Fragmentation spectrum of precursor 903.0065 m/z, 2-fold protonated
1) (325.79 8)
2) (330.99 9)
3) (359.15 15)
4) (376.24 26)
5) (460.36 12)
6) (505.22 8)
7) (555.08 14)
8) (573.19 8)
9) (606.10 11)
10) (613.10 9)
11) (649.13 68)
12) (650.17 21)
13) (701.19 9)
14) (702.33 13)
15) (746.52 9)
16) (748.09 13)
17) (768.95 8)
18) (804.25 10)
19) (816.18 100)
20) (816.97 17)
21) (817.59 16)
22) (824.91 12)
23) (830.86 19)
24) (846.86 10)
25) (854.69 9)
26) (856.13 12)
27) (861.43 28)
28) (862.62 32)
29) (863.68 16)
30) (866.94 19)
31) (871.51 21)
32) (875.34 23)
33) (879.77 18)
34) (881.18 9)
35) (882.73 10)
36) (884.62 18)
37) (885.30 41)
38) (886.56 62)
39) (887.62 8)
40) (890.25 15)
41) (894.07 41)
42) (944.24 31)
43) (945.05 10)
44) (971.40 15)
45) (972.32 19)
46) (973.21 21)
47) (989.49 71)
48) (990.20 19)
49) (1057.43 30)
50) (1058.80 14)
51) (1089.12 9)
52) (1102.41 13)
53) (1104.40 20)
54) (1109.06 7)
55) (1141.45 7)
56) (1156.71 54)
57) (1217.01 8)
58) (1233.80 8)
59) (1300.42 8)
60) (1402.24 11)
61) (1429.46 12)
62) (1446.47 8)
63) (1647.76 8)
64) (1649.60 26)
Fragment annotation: y1 +K[TMT6plex] (376.24); y2 +E (505.22); y4 +GS (649.13); y5 +V (748.09); y6 +L (861.43); y7 +Q (989.49); y8 +D (1104.40); y11 +TIQ (1446.47); b1 +[TMT6plex]-E (359.15); b2 +T (460.36); b3 +I (573.19); b4 +Q (701.19); b5 +D (816.18); b6 +Q (944.24); b7 +L (1057.43); b8 +V (1156.71); b10 +GS (1300.42); b11 +E (1429.46); y7-H2O (971.40); b3-H2O (555.08); a1 (330.99); p-H2O(2+) (894.07); y4 isotope (650.17); b6 isotope (945.05)
Rank 1: [TMT6plex]-ETIQDQLVGSEK[TMT6plex]
Probability correct: 0.99
Mods: a TMT 6/10/11-plex tag on the N-terminus and a TMT 6/10/11-plex tag on K12 | Matched intensity: 50% | Backbone bonds with an ion: 10 of 11 | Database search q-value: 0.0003 | From protein: Tumor necrosis factor receptor superfamily member 10D (TNFRSF10D, Q9UBN6) | Neutral mass: 1803.998 Da | Order not shown by the fragments: G9-S10

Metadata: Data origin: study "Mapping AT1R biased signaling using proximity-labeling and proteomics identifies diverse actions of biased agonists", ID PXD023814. The specimen is from Homo sapiens. Peptides were produced with trypsin as the protease. Fragmentation: CID. Expect fragment mass errors of up to 0.5 m/z.